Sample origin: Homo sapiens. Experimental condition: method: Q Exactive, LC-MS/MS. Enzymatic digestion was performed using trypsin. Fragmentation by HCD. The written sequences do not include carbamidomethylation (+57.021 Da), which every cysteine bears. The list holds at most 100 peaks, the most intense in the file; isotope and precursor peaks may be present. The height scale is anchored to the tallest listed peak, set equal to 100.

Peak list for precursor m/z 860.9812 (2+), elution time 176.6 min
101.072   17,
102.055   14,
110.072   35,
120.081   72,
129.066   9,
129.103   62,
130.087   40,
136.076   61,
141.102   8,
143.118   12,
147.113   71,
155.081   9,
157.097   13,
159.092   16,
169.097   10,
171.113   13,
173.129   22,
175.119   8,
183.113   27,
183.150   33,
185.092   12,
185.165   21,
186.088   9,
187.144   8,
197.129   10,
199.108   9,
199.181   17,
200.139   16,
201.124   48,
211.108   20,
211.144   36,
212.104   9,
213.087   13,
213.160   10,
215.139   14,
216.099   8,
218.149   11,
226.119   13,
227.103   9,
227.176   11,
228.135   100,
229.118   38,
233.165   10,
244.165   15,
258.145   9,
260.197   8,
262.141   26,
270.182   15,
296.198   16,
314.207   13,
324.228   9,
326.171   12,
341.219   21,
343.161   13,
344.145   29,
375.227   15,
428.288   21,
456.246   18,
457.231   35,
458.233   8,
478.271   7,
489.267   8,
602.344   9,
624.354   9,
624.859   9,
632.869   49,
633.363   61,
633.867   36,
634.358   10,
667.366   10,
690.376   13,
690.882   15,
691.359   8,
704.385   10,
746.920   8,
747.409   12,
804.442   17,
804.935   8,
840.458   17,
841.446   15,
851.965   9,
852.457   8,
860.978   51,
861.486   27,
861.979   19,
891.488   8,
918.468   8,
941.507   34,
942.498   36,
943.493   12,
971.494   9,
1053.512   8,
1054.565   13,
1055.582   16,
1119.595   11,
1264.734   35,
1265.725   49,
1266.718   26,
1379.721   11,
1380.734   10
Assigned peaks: 110.072 Imm-H, 129.103 y1-H2O, 130.087 y1-NH3, 147.113 y1, 201.124 a2, 211.108 b2-H2O, 229.118 b2, 262.141 y2, 314.207 a3, 324.228 int(PLI), 326.171 int(LDP), 341.219 int(LNL), 343.161 int(NLD), 344.145 int(N(+0.98)LD), 375.227 y3, 456.246 int(LNLD), 457.231 b4, 458.233 b4 isotope, 489.267 y4, 602.344 y5, 624.354 y11-NH3++, 624.859 y11-NH3++ isotope, 632.869 y11++, 667.366 b6, 690.376 y12++, 690.882 y12++ isotope, 746.920 y13++, 804.442 y14++, 840.458 y7, 851.965 precursor-H2O++, 860.978 precursor++, 861.486 precursor++ isotope, 941.507 y8, 1119.595 b10, 1264.734 y11
Interpretation: LN(+0.98)LDPLITHTLNLDK [55%]; alternatively LNLDPLITHTLN(+0.98)LDK [45%]
The site of the modification is ambiguous.
Source protein: Alcohol dehydrogenase 6 (ADH6, P28332)